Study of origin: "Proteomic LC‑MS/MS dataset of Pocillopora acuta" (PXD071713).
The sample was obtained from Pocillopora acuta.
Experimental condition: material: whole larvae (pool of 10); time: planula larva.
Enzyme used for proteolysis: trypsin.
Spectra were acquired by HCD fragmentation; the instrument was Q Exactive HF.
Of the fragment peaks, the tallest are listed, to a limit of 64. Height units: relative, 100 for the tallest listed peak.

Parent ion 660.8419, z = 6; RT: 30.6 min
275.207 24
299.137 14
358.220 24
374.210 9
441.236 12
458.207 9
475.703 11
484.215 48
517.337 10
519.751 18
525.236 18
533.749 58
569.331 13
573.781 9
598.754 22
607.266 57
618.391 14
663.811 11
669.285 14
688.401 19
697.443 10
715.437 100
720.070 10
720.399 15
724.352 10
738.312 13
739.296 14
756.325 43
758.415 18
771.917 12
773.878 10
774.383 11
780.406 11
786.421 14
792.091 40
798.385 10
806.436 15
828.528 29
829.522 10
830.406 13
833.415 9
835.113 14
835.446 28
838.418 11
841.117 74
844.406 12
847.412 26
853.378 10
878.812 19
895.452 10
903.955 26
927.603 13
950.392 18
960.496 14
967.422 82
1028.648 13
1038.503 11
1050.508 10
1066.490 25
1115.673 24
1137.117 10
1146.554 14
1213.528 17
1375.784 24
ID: NGDRPESPNVM(+15.99)IIFTDGGTHKSSKPYSTVLPTLEKK
Confidence: very strong
PTMs: oxidation on M11
Theoretical neutral mass: 3959.0099 Da
Error: -0.5 ppm
Explained intensity: 77%
Backbone bonds with an ion: 20 of 35
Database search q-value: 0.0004
Neutral mass: 3959.008 Da
What each peak is:
- 275.207: y2
- 299.137: internal-SPN
- 358.220: y6(2+)
- 374.210: internal-M(+15.99)II
- 441.236: internal-PTLE
- 458.207: internal-PNVM(+15.99)
- 475.703: b9-NH3(2+)
- 484.215: b9(2+)
- 517.337: y4
- 525.236: b10-NH3(2+)
- 533.749: b10(2+)
- 569.331: internal-PTLEK
- 598.754: b11-NH3(2+)
- 607.266: b11(2+)
- 618.391: y5
- 663.811: b12(2+)
- 669.285: b6
- 688.401: y12(2+)
- 715.437: y6
- 720.070: y20(3+)
- 720.399: y20(3+) isotope
- 738.312: b7-H2O
- 739.296: b7-NH3
- 756.325: b7
- 758.415: y21(3+)
- 792.091: y22(3+)
- 828.528: y7
- 841.117: y23(3+)
- 844.406: b15(2+)
- 853.378: b8
- 878.812: y24(3+)
- 927.603: y8
- 950.392: b9-NH3
- 967.422: b9
- 1028.648: y9
- 1038.503: a10
- 1066.490: b10
- 1115.673: y10
- 1137.117: y21(2+)
- 1213.528: b11
- 1375.784: y12